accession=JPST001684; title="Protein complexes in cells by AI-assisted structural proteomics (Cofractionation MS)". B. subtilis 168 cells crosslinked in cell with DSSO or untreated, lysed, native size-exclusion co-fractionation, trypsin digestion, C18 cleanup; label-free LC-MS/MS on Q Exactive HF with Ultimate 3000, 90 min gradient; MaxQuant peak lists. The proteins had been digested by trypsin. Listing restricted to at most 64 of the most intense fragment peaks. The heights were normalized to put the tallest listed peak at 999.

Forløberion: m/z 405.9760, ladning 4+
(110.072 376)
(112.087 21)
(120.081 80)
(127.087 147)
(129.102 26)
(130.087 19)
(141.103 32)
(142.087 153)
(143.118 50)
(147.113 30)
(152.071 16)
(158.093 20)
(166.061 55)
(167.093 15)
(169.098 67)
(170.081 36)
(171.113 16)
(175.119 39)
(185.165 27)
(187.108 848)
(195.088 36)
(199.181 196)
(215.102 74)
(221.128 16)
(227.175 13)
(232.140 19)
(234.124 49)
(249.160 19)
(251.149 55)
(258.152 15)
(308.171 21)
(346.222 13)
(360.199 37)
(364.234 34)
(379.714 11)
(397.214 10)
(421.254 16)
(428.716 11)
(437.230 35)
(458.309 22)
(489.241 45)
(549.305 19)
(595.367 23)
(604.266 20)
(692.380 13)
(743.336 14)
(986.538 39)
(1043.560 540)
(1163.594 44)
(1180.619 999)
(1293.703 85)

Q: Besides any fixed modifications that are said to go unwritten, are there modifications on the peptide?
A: No, nothing to report.

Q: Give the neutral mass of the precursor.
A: 1619.875 Da; that is (m/z − 1.00728) times 4.

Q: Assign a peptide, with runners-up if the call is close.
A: DVLIHGLIRDEQGR
Posterior probability: 0.99
Other contenders: none in contention

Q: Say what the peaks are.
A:
ion	m/z
immonium H	110.072
immonium R-NH3	112.087
int GL-CO	143.118
y1-NH3	158.093
int HG-CO	167.093
int GL	171.113
y1	175.119
a2	187.108
int HG	195.088
int LI-CO	199.181
b2	215.102
int LI	227.175
y2	232.140
int IH	251.149
int IHG	308.171
y3	360.199
int LIH	364.234
int LIHG	421.254
y7-NH3++	428.716
y7++	437.230
y4	489.241
y5	604.266
y6-NH3	743.336
y8	986.538
y9	1043.560
y10-NH3	1163.594
y10	1180.619
y11	1293.703

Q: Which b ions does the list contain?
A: b2.

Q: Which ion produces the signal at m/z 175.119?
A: Identity of m/z 175.119: y1 - the last residue (R), charge 1+.

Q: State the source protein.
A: Valine--tRNA ligase (valS, Q05873), residues 511 to 524.

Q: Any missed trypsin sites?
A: It contains 1, located after R9.